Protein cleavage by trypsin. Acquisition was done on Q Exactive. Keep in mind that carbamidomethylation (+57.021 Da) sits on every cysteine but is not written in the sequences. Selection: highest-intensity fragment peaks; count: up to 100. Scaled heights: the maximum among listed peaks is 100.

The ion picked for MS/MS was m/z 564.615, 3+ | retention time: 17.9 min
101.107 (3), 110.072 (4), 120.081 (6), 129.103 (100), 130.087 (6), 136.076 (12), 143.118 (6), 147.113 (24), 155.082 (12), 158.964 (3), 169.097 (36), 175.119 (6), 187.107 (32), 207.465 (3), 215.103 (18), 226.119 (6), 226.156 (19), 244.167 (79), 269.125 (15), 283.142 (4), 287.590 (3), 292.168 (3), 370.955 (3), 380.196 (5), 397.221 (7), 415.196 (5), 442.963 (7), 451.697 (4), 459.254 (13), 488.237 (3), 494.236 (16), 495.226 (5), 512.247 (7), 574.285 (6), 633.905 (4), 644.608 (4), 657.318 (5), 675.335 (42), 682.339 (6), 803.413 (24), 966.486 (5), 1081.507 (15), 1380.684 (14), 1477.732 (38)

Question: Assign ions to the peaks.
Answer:
147.113,y1
244.167,y2
459.254,y4
574.285,y5
675.335,y6
803.413,y7
966.486,y8
1081.507,y9
1380.684,y12
1477.732,y13
215.103,b2
129.103,y1-H2O
130.087,y1-NH3
226.156,y2-H2O
657.318,y6-H2O
682.339,y12-NH3(2+)
187.107,a2
155.082,PG internal
269.125,PGN internal
292.168,YK internal
397.221,PGNK internal
415.196,GNKD internal
512.247,PGNKD internal
101.107,imm K
136.076,imm Y

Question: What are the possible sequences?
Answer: VDPGNKDYKTDNTPK
Probability: 99%

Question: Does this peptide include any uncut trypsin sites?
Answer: n = 2; after K6 and K9.

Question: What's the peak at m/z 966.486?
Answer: m/z 966.486 represents y8, namely the last 8 residues (YKTDNTPK), charge 1+.